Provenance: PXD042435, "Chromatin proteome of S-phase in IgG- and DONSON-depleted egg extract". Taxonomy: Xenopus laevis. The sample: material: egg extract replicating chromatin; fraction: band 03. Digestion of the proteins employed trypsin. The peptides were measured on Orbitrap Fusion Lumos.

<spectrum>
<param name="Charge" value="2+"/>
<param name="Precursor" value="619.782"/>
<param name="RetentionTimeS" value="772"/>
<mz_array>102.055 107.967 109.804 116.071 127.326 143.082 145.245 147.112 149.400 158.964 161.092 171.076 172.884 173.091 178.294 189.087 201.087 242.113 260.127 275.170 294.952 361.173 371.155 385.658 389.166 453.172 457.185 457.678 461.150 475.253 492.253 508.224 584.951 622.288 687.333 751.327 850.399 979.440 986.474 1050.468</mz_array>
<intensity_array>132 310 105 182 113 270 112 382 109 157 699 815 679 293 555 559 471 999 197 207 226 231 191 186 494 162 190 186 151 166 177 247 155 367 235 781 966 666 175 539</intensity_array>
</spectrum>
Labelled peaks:
- 147.112: y1 +K
- 275.170: y2 +Q
- 475.253: y4 +EA
- 622.288: y5 +M[Oxidation]
- 751.327: y6 +E
- 850.399: y7 +V
- 979.440: y8 +E
- 1050.468: y9 +A
- 189.087: b2 +ST
- 260.127: b3 +A
- 389.166: b4 +E
- 687.333: y6-CH4SO
- 986.474: y9-CH4SO
- 171.076: b2-H2O
- 242.113: b3-H2O
- 371.155: b4-H2O
- 161.092: a2
- 361.173: a4
- 173.091: TA internal
- 201.087: AE internal
- 102.055: immonium E
Top hit: STAEVEM[Oxidation]EAQK
Est. probability: 0.99
Competing matches: none found
Modified residues: oxidation on M7; Elemental formula: C49H83N13O22S; Theoretical neutral mass: 1237.5496 Da; Intensity explained: 69%; Cleavages seen: 8 of 10; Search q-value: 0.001; Organism: Xenopus laevis; Order not shown by the fragments: S1-T2, E8-A9